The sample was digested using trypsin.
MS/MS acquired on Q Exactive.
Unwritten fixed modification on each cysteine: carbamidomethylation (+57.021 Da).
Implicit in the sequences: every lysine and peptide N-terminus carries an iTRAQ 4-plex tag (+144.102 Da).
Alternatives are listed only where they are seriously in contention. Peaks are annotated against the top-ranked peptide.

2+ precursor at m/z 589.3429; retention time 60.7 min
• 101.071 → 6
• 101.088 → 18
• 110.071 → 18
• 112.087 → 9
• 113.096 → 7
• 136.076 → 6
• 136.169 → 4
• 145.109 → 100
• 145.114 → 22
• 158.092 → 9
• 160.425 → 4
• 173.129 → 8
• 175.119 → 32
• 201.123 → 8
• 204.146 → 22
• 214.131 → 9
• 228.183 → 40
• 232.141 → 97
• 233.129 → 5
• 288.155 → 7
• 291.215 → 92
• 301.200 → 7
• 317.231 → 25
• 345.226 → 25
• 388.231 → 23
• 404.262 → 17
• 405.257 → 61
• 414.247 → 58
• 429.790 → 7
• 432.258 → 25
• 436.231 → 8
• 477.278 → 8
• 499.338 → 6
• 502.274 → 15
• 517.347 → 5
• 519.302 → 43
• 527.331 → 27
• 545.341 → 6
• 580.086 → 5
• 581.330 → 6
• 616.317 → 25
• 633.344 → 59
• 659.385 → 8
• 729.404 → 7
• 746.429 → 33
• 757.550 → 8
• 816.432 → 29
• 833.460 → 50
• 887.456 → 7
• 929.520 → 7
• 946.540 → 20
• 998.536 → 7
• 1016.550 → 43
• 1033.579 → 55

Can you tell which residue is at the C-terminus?
Lysine, i.e. K.

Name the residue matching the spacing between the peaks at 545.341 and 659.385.
A gap of 114.044 fits asparagine (N), residue mass 114.043.

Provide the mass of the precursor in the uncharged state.
1176.671 Da [(m/z − 1.00728) × 2].

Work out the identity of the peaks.
291.215 is y(1), 405.257 is y(2), 519.302 is y(3), 633.344 is y(4), 746.429 is y(5), 833.460 is y(6), 946.540 is y(7), 232.141 is b(1), 345.226 is b(2), 432.258 is b(3), 545.341 is b(4), 659.385 is b(5), 388.231 is y(2)-NH3, 502.274 is y(3)-NH3, 616.317 is y(4)-NH3, 729.404 is y(5)-NH3, 816.432 is y(6)-NH3, 929.520 is y(7)-NH3, 414.247 is b(3)-H2O, 527.331 is b(4)-H2O, 204.146 is a(1), 317.231 is a(2), 404.262 is a(3), 517.347 is a(4), 173.129 is int. LS-CO, 201.123 is int. LS, 145.109 is intact tag

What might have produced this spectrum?
SLSLNNNK 99%

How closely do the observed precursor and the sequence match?
Referenced to the computed m/z of 589.3426, the error is +0.5 ppm.

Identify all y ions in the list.
y1, y2, y3, y4, y5, y6 and y7.